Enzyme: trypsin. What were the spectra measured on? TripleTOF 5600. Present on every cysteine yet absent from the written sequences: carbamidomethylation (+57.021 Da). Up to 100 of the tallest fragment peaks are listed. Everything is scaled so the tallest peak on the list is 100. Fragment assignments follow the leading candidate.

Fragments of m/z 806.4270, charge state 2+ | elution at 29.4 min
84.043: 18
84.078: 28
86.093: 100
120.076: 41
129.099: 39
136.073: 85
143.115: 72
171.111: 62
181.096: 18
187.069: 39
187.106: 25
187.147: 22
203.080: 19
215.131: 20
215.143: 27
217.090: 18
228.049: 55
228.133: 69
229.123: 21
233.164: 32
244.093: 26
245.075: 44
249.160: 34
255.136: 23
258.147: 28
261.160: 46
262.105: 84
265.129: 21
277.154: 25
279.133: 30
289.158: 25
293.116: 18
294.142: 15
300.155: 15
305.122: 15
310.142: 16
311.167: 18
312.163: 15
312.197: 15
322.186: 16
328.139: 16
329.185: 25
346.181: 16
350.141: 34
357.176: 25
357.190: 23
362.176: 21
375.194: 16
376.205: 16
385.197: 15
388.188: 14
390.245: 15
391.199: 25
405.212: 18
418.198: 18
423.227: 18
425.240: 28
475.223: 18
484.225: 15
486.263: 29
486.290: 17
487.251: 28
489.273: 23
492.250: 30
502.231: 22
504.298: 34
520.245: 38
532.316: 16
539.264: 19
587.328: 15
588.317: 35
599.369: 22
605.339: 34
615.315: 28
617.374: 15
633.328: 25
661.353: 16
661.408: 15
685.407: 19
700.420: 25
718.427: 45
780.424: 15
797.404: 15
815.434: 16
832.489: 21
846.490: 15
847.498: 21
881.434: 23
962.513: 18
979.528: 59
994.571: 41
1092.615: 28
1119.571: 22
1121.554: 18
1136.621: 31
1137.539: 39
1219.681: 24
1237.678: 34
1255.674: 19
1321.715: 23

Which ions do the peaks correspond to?
  262.105 y2
  375.194 y3
  979.528 y8
  1092.615 y9
  1255.674 y10
  171.111 b2
  228.133 b3
  357.176 b4
  520.245 b5
  633.328 b6
  1136.621 b10
  1237.678 b11
  244.093 y2-H2O
  245.075 y2-NH3
  815.434 y7-NH3
  502.231 b5-H2O
  615.315 b6-H2O
  1119.571 b10-NH3
  329.185 a4
  492.250 a5
  605.339 a6
  797.404 p-H2O(2+)
  350.141 internal-GEY
  391.199 internal-FDK
  136.073 immonium Y

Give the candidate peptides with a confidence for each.
GLGEYLFDKLTLNE
Certainty: near certain

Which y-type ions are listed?
y2, y3, y8, y9 and y10.

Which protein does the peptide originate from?
Ferritin (FTH1_3, A0A095AXV0), residues 159 to 172.

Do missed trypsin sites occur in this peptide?
Number missed: 1, directly after K9.

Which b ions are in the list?
b2, b3, b4, b5, b6, b10 and b11.